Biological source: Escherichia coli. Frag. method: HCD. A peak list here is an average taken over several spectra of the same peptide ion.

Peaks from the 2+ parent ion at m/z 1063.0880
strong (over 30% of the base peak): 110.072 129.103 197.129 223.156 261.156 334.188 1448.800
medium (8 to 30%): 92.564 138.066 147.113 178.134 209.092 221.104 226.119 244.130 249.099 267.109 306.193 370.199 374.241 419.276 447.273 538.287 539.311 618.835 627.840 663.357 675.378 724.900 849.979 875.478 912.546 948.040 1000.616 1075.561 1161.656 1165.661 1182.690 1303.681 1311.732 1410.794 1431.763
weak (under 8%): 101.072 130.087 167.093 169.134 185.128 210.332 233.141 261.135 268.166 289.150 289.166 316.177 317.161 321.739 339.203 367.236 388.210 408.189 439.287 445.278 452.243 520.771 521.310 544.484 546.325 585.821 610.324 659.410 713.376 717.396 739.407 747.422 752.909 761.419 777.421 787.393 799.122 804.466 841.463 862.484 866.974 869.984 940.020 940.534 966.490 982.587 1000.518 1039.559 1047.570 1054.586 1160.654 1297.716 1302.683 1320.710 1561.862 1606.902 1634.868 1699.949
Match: R(+10.01)LM(+15.99)HIHENRPGVLTALNK 0.99
PTMs: a heavy SILAC label on R1 and oxidation on M3
Elemental formula: C85[13C]6H155N27[15N]4O25S
Matched intensity: 34%
Source protein: D-3-phosphoglycerate dehydrogenase (serA, P0A9T0)
Residues: 339-356
Protein's organism: Escherichia coli
Peak labels: [(147.113, "y1 +K"), (261.156, "y2 +N"), (374.241, "y3 +L"), (445.278, "y4 +A"), (546.325, "y5 +T"), (659.410, "y6 +L"), (912.546, "y9 +PGV"), (1182.690, "y11 +NR"), (1311.732, "y12 +E"), (1448.800, "y13 +H"), (724.900, "y13²⁺"), (849.979, "y15²⁺ +HI"), (129.103, "y1-H2O"), (130.087, "y1-NH3"), (244.130, "y2-NH3"), (1165.661, "y11-NH3"), (1431.763, "y13-NH3"), (841.463, "y15-NH3²⁺"), (1054.586, "parent-NH3²⁺"), (367.236, "internal PGVL"), (388.210, "internal HIH"), (110.072, "immonium H")]